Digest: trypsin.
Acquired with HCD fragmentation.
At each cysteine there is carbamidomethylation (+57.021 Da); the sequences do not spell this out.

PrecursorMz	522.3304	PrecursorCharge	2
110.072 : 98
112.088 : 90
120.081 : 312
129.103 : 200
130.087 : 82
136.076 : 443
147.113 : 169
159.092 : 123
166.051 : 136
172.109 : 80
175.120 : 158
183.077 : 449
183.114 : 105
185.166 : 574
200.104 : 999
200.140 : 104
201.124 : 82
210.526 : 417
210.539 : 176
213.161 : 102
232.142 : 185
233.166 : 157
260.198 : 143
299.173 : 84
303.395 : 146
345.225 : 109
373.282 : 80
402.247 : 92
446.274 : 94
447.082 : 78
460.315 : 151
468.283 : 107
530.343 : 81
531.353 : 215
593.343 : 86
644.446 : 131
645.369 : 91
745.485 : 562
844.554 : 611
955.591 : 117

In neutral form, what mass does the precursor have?
1042.646 Da, from (m/z − 1.00728) × 2.

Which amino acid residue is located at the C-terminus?
Lysine, symbol K.

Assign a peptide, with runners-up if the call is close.
  AQVTLASILK | confident, 99%

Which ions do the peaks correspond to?
m/z 129.103: y(1)-H2O
m/z 130.087: y(1)-NH3
m/z 147.113: y(1)
m/z 172.109: a(2)
m/z 183.077: b(2)-NH3
m/z 183.114: int(VT-H2O)
m/z 200.104: b(2)
m/z 201.124: int(VT)
m/z 260.198: y(2)
m/z 299.173: b(3)
m/z 373.282: y(3)
m/z 460.315: y(4)
m/z 531.353: y(5)
m/z 745.485: y(7)
m/z 844.554: y(8)
m/z 955.591: y(9)-NH3